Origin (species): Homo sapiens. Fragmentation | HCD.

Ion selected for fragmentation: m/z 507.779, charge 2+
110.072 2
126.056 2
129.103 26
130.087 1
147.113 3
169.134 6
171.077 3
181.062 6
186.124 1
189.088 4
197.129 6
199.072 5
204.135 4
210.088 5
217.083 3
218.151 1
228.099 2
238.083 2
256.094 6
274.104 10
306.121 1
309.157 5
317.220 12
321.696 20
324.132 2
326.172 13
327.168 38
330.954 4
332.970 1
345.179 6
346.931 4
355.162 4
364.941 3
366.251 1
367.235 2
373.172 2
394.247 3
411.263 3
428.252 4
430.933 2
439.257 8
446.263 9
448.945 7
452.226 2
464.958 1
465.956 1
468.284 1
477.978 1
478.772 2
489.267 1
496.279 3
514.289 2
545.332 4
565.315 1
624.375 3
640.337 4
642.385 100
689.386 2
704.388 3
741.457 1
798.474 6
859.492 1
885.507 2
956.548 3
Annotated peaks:
147.113	y1 +K
204.135	y2 +G
317.220	y3 +L
446.263	y4 +E
545.332	y5 +V
642.385	y6 +P
321.696	y6^2
741.457	y7 +V
798.474	y8 +G
885.507	y9 +S
217.083	b2 +ES
274.104	b3 +G
373.172	b4 +V
129.103	y1-H2O
130.087	y1-NH3
186.124	y2-H2O
428.252	y4-H2O
624.375	y6-H2O
199.072	b2-H2O
256.094	b3-H2O
355.162	b4-H2O
189.088	a2
345.179	a4
169.134	int. VP-CO
197.129	int. VP
326.172	int. PVE
439.257	int. PVEL
496.279	int. PVELG
Putative IDs:
1. ESGVPVELGK, probability 0.99
Calculated monoisotopic mass: 1013.5393 Da
Matched intensity: 69%
Bonds covered: 9 of 9
Protein: Protein FAM13A (FAM13A, O94988)
Protein's organism: Homo sapiens
Observed mass: 1013.543 Da
Order not shown by the fragments: none